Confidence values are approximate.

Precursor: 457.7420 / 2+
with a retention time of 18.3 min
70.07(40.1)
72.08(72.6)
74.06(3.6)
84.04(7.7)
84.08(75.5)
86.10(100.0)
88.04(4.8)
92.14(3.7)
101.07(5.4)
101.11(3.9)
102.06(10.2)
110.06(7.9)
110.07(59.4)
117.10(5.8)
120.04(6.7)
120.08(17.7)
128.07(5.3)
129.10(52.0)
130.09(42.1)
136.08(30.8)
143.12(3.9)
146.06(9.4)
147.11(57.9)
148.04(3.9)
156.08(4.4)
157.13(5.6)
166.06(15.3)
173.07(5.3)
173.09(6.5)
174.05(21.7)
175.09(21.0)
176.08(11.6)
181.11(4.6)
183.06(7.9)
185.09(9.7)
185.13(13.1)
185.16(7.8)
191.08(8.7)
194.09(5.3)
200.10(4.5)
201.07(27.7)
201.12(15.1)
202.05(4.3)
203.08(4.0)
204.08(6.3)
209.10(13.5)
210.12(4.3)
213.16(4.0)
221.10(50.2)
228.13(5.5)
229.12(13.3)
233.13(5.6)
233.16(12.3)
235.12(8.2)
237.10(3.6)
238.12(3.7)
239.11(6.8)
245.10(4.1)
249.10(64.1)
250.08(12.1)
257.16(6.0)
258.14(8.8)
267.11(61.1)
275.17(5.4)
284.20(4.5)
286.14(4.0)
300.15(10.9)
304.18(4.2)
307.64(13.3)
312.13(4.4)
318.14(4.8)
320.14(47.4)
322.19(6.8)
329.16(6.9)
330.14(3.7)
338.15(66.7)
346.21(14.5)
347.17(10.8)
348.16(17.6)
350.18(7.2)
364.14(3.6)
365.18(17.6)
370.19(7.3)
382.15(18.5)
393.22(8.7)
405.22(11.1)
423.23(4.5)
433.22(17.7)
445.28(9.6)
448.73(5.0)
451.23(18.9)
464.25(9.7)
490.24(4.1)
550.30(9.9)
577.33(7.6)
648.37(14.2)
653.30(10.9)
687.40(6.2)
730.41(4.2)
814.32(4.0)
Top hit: EHALVW(+31.99)K (85%)
PTMs: dioxidation on W6
Chemical formula: C42H63N11O12
Cleavages seen: 6 of 6
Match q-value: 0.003
Precursor neutral mass: 913.469 Da
Explained peaks:
  86.10 immonium L/I
  84.08 immonium K-NH3
  72.08 immonium V
  338.15 b3
  249.10 b2-H2O
  267.11 b2
  110.07 immonium H
  147.11 y1
  129.10 y1-H2O
  320.14 b3-H2O
  130.09 y1-NH3
  451.23 b4
  433.22 b4-H2O
  348.16 y2-NH3
  365.18 y2
  648.37 y5
  209.10 internal-HA
  185.13 internal-AL
  347.17 y2-H2O
  102.06 a1
  550.30 b5
  464.25 y3
  393.22 y6++
  185.16 internal-LV-CO
  84.04 immonium E-H2O
  577.33 y4
  239.11 a2
  322.19 internal-HAL
  157.13 internal-AL-CO
  448.73 parent-H2O++
  181.11 internal-HA-CO
  423.23 a4
  284.20 internal-ALV
  213.16 internal-LV
  101.11 immonium K

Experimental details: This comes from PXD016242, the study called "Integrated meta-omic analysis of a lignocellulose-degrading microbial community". Experimental condition: organism: SEM1b microbial consortium (Ruminiclostridium thermocellum, Coprothermobacter proteolyticus, Methanothermobacter thermautotrophicus and others); material: cells from culture; medium: spruce cellulose medium; time: 23 h. The digesting enzyme was trypsin. Fragmentation: HCD; instrument: Q Exactive.